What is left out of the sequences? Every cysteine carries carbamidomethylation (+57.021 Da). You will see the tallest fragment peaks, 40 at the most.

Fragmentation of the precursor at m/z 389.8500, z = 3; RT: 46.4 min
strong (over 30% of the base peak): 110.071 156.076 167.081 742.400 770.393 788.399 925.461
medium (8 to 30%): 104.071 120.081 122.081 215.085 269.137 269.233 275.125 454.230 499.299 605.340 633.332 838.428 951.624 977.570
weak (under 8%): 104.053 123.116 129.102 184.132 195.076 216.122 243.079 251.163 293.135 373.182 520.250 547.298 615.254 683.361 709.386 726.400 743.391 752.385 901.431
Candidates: {"(-17.03)-QMSERFLHH": "confident, 99%"}
Chemical formula: C51H74N16O14S; Precursor error: -0.8 ppm; Matched intensity: 40%; Cleavages seen: 6 of 8; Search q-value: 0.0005; Protein match: KxDL motif-containing protein 1 (KXD1, Q9BQD3); Position in protein: 58-66; Protein's organism: Homo sapiens; Stretches of unproven order: Q1-M2, F6-L7
Fragment ions: 156.076 -> y1, 925.461 -> y7, 110.071 -> immonium H, 215.085 -> a2, 275.125 -> y2-H2O, 838.428 -> y6, 120.081 -> immonium F, 454.230 -> y7-H2O++, 709.386 -> y5, 104.053 -> immonium M, 373.182 -> SER internal, 293.135 -> y2, 615.254 -> b5, 520.250 -> SERF internal, 243.079 -> b2

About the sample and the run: Taxonomy: Homo sapiens. No protease step here; the peptides were measured undigested. Measured on Orbitrap Fusion Lumos.